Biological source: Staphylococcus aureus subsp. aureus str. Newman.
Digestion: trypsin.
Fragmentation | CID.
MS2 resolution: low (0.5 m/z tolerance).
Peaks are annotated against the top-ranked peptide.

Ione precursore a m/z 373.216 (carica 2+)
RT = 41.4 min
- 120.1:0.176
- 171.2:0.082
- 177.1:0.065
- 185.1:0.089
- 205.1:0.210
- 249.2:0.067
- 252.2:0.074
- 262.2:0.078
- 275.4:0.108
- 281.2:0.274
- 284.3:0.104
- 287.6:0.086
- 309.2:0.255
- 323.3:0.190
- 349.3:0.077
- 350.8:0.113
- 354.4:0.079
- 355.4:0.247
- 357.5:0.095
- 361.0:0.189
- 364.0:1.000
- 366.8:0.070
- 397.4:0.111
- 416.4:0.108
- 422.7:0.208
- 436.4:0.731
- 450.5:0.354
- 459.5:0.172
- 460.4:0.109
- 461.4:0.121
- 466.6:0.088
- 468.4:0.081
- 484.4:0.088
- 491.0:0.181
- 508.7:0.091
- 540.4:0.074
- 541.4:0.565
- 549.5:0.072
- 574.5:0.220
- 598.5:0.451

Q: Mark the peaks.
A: {"364.0": "parent-H2O++", "541.4": "y5", "598.5": "y6", "205.1": "b2", "397.4": "y3", "284.3": "y2", "185.1": "y1", "484.4": "y4", "262.2": "b3", "349.3": "b4", "177.1": "a2"}

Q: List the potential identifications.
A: FGGSIVR[+10.0083] 99%

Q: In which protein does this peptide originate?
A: Uncharacterized protein (NWMN_0954, A0A0H3K7D4), residues 13 to 19.

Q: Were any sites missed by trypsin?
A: Missed cleavages: none.